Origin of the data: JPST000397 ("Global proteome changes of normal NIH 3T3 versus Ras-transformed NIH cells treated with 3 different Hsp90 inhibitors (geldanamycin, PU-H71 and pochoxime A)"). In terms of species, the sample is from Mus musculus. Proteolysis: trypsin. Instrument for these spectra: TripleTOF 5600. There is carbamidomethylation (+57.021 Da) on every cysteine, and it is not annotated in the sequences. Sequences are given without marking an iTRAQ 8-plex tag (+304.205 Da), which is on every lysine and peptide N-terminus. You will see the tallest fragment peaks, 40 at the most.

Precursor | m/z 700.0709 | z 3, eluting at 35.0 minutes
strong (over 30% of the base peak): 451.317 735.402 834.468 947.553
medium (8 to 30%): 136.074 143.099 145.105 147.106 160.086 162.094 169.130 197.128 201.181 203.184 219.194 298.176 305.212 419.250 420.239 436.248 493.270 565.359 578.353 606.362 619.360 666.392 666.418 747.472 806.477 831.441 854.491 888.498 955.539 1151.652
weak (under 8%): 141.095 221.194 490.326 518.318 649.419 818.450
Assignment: MGLEVIPVTSTTNK
Chance of being right: 0.99
Mods: only the fixed ones
Molecular formula: C78[13C]14H160N22[15N]2O28S
Monoisotopic mass: 2097.1965 Da
Error: -2.7 ppm
Backbone bonds with an ion: 11 of 13
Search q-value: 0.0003
Order not fixed by the main ion series: P7-V8, S10-T11
Matched peaks: 197.128 internal PV; 298.176 internal PVT; 305.212 whole tag; 436.248 b1; 451.317 y1; 493.270 b2; 565.359 y2; 578.353 a3; 606.362 b3; 666.418 y3; 735.402 b4; 806.477 a5; 834.468 b5; 854.491 y5; 947.553 b6; 955.539 y6; 1151.652 y8